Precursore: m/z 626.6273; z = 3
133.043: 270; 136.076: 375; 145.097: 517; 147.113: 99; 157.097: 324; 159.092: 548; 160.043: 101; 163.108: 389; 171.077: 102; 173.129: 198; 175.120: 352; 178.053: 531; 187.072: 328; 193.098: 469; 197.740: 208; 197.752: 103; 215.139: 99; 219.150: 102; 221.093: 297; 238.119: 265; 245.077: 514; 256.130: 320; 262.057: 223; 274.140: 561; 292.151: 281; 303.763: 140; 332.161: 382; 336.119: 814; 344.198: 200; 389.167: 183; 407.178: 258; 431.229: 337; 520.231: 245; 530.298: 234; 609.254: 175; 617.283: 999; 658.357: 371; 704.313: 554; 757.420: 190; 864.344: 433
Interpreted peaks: 175.120 is y1; 520.231 is y4; 617.283 is y5; 704.313 is y6; 864.344 is y7; 332.161 is b3; 431.229 is b4; 530.298 is b5; 658.357 is b6; 757.420 is b7; 157.097 is a2; 344.198 is PFV internal; 133.043 is imm C(cam)
Peptide candidates:
  SPFVVQVGEAC[+57.0215]SPNAC[+57.0215]R (0.99)
PTMs: carbamidomethylation on C11 and carbamidomethylation on C16
Calculated mass: 1876.8560 Da
Precursor error: +2.2 ppm
Bond coverage: 10 of 16
Organism: Equus caballus
Precursor neutral mass: 1876.860 Da
Residues the ladder does not order: S1-F3, G8-A10, N14-C16

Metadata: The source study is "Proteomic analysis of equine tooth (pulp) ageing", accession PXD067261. Species: Equus caballus. Sample conditions: material: dental pulp of cheek tooth; extract: guanidine hydrochloride extract. Enzyme: trypsin. The mass spectrometer was Q Exactive HF.